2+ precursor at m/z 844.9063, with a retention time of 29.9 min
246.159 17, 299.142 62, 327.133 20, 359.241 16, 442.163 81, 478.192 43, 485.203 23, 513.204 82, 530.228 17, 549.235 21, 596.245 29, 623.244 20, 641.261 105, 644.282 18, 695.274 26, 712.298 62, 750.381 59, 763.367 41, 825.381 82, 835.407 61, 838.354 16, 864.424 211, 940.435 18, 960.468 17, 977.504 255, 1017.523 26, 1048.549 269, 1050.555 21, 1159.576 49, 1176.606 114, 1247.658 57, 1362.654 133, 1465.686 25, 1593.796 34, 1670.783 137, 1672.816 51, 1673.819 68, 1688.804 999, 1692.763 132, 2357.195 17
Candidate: YYDAQALNDEFIAR
Conf.: very strong, 99%
Modifications: none
Share of listed intensity explained: 80%
Bond coverage: 10 of 13
Neutral mass: 1687.798 Da
Order not shown by the fragments: D9-F11, A13-R14
Fragment matches: y2 (246.159), y3 (359.241), y6 (750.381), y7 (864.424), y8 (977.504), y9 (1048.549), y10 (1176.606), y11 (1247.658), y12 (1362.654), y13(2+) (763.367), b2 (327.133), b3 (442.163), b4 (513.204), b5 (641.261), b6 (712.298), b7 (825.381), y8-17 (960.468), y10-17 (1159.576), b5-18 (623.244), b6-17 (695.274), a2 (299.142), a4 (485.203), precursor (1688.804), internal YDAQ (478.192)

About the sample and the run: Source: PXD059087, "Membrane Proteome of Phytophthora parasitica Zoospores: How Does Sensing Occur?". In terms of species, the sample is from Phytophthora nicotianae. Peptides were generated by digestion with trypsin. For these measurements the instrument was timsTOF Pro.